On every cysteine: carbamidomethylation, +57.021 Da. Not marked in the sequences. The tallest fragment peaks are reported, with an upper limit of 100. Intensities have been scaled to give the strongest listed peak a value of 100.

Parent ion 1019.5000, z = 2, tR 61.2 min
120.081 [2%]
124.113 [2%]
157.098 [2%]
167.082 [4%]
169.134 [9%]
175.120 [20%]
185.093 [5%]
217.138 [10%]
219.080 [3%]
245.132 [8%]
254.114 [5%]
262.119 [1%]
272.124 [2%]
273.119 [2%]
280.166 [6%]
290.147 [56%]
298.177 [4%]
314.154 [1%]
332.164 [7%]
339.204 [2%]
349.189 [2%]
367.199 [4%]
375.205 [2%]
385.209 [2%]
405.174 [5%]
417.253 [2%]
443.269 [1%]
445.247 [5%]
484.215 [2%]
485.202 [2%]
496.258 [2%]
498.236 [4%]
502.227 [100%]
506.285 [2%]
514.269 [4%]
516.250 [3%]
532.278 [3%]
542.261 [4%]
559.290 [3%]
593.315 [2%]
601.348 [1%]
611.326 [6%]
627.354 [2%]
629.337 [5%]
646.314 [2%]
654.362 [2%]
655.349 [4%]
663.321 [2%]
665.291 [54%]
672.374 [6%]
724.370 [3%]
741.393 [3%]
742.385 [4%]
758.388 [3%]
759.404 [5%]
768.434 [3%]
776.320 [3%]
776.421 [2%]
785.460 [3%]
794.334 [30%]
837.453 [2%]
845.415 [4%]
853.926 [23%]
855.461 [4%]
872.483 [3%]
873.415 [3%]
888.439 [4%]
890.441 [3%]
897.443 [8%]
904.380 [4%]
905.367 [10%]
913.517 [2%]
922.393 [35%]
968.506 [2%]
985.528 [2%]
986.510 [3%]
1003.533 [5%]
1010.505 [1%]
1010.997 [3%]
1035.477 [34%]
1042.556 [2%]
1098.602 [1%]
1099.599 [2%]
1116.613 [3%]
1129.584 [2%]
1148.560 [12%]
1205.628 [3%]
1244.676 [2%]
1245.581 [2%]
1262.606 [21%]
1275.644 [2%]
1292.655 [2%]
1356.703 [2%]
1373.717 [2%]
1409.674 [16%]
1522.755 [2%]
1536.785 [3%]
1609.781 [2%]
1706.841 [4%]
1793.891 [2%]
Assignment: IMSPSLFNLLQEYPDDR
Est. probability: 0.99
Precursor mass error: -1.1 ppm
Intensity explained: 85%
Source protein: Disabled homolog 2-interacting protein (DAB2IP, Q5VWQ8)
Protein positions: 530-546
Taxon: Homo sapiens
Measured neutral mass: 2036.985 Da
Order not shown by the fragments: I1-M2
Labelled peaks: imm F at 120.08; int. SP-CO at 157.10; int. SP-H2O at 167.08; y1 at 175.12; int. SP at 185.09; a2 at 217.14; int. MS at 219.08; b2 at 245.13; int. SPS-H2O at 254.11; int. FN at 262.12; int. SPS at 272.12; y2-NH3 at 273.12; int. PSL-H2O at 280.17; y2 at 290.15; int. PSL at 298.18; b3-H2O at 314.15; b3 at 332.16; int. LFN at 375.21; int. SPSL at 385.21; y3 at 405.17; int. PSLF at 445.25; y4-H2O at 484.22; y4-NH3 at 485.20; b5-H2O at 498.24; y4 at 502.23; b5 at 516.25; int. PSLFN at 559.29; b6-H2O at 611.33; b6 at 629.34; y5 at 665.29; int. PSLFNL at 672.37; b7-H2O at 758.39; y6-H2O at 776.32; y6 at 794.33; y14-NH3^2+ at 845.42; y14^2+ at 853.93; b8-NH3 at 873.42; y15-H2O^2+ at 888.44; b8 at 890.44; y15^2+ at 897.44; y7-H2O at 904.38; y7-NH3 at 905.37; y7 at 922.39; b9-H2O at 985.53; b9-NH3 at 986.51; b9 at 1003.53; precursor-H2O^2+ at 1010.51; precursor-NH3^2+ at 1011.00; y8 at 1035.48; b10-H2O at 1098.60; b10 at 1116.61; y9 at 1148.56; b11 at 1244.68; y10-NH3 at 1245.58; y10 at 1262.61; b12-NH3 at 1356.70; b12 at 1373.72; y11 at 1409.67; y12 at 1522.76; b13 at 1536.79; y13 at 1609.78; y14 at 1706.84; y15 at 1793.89

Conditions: The sample material stems from Homo sapiens. MS2 fragmentation method: HCD.